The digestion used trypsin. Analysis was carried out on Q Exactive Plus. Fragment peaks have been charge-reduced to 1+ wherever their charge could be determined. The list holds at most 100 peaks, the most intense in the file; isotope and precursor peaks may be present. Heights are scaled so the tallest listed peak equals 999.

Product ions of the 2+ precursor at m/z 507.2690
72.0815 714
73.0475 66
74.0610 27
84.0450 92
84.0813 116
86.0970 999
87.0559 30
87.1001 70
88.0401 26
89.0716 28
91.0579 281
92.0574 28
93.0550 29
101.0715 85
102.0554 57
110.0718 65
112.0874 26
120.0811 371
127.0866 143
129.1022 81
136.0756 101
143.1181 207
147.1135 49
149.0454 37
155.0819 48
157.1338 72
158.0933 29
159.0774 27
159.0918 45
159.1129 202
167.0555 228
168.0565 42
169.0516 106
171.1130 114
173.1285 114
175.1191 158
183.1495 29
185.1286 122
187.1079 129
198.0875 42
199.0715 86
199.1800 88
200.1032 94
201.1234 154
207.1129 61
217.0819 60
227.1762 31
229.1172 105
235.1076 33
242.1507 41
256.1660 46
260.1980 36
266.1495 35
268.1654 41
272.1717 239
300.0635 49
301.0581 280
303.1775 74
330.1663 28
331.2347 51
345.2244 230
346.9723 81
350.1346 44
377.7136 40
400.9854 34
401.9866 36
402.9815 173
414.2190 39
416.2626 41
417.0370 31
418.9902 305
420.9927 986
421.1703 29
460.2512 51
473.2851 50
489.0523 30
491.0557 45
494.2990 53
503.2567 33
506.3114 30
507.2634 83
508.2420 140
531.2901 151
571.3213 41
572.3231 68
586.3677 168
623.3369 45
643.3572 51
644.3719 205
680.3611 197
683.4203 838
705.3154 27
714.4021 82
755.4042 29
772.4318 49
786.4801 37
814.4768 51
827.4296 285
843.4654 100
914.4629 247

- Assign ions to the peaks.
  [(72.08, "V immonium"), (84.05, "E-H2O immonium"), (84.08, "K-NH3 immonium"), (86.10, "L/I immonium"), (87.10, "L/I immonium 13C"), (102.06, "E immonium"), (120.08, "F immonium"), (129.10, "y1-H2O"), (136.08, "Y immonium"), (147.11, "y1"), (159.11, "a2"), (187.11, "b2"), (260.20, "y2"), (331.23, "y3"), (350.13, "GEY internal"), (414.22, "y7 2+"), (421.17, "SFGE internal"), (494.30, "y4"), (623.34, "y5"), (680.36, "y6"), (827.43, "y7"), (914.46, "y8")]

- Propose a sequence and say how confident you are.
  VSFGEYALK
Reliability: high

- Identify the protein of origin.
  Large ribosomal subunit protein uL16 (rplP, Q9HWE2), residues 27 to 35.

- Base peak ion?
  That's L/I immonium at m/z 86.0970, in other words the immonium ion of leucine or isoleucine.